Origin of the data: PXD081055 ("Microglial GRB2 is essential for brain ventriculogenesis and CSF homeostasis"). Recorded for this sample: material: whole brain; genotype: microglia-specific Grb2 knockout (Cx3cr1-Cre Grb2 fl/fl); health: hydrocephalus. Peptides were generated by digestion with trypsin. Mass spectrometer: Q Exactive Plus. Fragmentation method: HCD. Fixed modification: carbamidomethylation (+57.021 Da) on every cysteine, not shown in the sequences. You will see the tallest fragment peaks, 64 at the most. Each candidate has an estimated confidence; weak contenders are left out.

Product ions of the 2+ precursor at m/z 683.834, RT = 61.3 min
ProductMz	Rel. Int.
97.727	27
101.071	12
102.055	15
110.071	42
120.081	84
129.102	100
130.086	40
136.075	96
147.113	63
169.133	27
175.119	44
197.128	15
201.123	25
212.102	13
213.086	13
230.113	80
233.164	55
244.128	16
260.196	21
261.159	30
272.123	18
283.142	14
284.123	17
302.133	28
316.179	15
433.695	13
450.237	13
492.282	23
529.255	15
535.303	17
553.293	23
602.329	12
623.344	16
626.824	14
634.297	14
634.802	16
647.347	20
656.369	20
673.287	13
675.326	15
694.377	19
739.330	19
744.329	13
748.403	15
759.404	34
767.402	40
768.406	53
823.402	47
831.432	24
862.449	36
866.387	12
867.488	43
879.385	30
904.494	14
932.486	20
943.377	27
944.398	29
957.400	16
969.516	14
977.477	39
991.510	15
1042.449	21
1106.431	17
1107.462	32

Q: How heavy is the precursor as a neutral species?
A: 1365.653 Da, found by subtracting 1.00728 from the m/z and multiplying the difference by 2.

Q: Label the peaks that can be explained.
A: y1 (147.11), y2 (260.20), y5 (623.34), y6 (694.38), y7 (831.43), y8 (932.49), y11++ (634.30), b3 (272.12), b6 (673.29), b7 (744.33), b9 (944.40), b10 (1107.46), y1-NH3 (130.09), a2 (129.10), a3 (244.13), precursor-NH3++ (675.33), imm E (102.06), imm H (110.07), imm Y (136.08), y11++ isotope (634.80)

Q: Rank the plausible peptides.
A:
  VGDYTHAAEYLK	0.99

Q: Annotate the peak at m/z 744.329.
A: Ion b7 is the peak at m/z 744.329: the first 7 residues (VGDYTHA), charge 1+.

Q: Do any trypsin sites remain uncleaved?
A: Zero.